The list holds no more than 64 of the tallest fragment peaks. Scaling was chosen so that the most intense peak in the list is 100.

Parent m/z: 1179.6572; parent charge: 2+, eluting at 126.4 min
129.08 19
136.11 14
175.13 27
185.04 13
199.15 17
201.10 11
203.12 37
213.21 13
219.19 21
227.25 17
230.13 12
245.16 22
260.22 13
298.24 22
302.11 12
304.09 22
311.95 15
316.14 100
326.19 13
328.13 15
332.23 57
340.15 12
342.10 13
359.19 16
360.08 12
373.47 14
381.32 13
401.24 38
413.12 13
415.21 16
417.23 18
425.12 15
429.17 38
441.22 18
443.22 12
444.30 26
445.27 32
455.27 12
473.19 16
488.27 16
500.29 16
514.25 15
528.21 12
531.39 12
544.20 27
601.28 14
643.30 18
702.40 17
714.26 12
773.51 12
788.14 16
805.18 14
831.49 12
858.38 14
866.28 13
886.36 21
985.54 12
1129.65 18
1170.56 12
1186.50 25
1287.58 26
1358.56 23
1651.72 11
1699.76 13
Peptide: MALIVDPM[Oxidation]LATGGSVIATIDLLK [0.98]
Modified residues: oxidation on M8; Molecular formula: C105H184N24O32S2; Calculated mass: 2357.2950 Da; Mass error: +2.1 ppm; Share of listed intensity explained: 47%; Bond coverage: 17 of 22; Residues whose order the peaks leave open: M1-A2, P7-L9, G13-S14, L22-K23
Fragment matches: 260.22 = y2, 373.47 = y3, 488.27 = y4, 601.28 = y5, 702.40 = y6, 773.51 = y7, 886.36 = y8, 985.54 = y9, 1129.65 = y11, 1186.50 = y12, 1287.58 = y13, 1358.56 = y14, 858.38 = y17²⁺, 203.12 = b2, 316.14 = b3, 429.17 = b4, 528.21 = b5, 643.30 = b6, 129.08 = y1-H2O, 185.04 = b2-H2O, 298.24 = b3-H2O, 175.13 = a2, 401.24 = a4, 500.29 = a5, 1170.56 = prec-H2O²⁺

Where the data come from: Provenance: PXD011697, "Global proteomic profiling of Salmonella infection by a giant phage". The specimen is from Salmonella phage SPN3US. The study asks whether mass spectrometry can characterise the proteome of the giant Salmonella phage SPN3US during liquid infection of Salmonella Typhimurium. Cultures were infected with phage or mock-infected with buffer and sampled at several time points after infection. Whole-cell proteins were separated by SDS-PAGE and each lane was cut into slices for LC-MS/MS. The sample: material: cells; medium: M9CA medium with glucose. Protease for the digest: trypsin. The instrument used was Orbitrap Fusion Lumos. Fragment m/z values are accurate only to about 0.5.